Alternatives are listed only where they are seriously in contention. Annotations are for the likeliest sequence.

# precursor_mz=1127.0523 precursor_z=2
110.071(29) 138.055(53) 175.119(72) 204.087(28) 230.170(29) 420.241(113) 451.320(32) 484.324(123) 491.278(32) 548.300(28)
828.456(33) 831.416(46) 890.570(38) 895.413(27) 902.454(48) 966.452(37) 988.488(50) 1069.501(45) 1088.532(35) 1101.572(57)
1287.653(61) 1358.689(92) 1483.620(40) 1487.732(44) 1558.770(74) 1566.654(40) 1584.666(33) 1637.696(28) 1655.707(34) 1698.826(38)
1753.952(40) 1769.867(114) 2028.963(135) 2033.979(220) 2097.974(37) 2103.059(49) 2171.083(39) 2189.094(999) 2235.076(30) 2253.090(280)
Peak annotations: y1 at 175.119, y4 at 484.324, y7 at 828.456, y8 at 988.488, y9 at 1101.572, y10 at 1287.653, y11 at 1358.689, y12 at 1487.732, y13 at 1558.770, b1 at 420.241, b2 at 491.278, b3 at 548.300, b6 at 895.413, b7 at 966.452, y15-CH4SO at 1698.826, y16-CH4SO at 1769.867, b6-CH4SO at 831.416, b7-CH4SO at 902.454, b8-CH4SO at 1088.532, parent at 2253.090
Sequence: (+304.21)-DAGM(+15.99)AEAWLC(+57.02)SQEPLVR
Chance of being right: 99%
Mods: a TMTpro tag on the N-terminus, oxidation on M4 and carbamidomethylation on C10; Chemical formula: C90[13C]7H154N24[15N]2O31S2; Theoretical neutral mass: 2252.0890 Da; Explained intensity: 42%; Bonds covered: 12 of 16; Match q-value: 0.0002; Organism: Rattus norvegicus; Measured neutral mass: 2252.090 Da; Stretches of unproven order: S11-E13, P14-V16

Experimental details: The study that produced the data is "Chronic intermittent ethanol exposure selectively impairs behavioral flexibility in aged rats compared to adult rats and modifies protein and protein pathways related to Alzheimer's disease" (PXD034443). Sample organism: Rattus norvegicus. Sample conditions: material: hippocampus; time: young adult (8 weeks old at start); tmt mix: ethanol gavage and water gavage rats; fraction: 17. Enzyme: trypsin. Instrument | Q Exactive HF.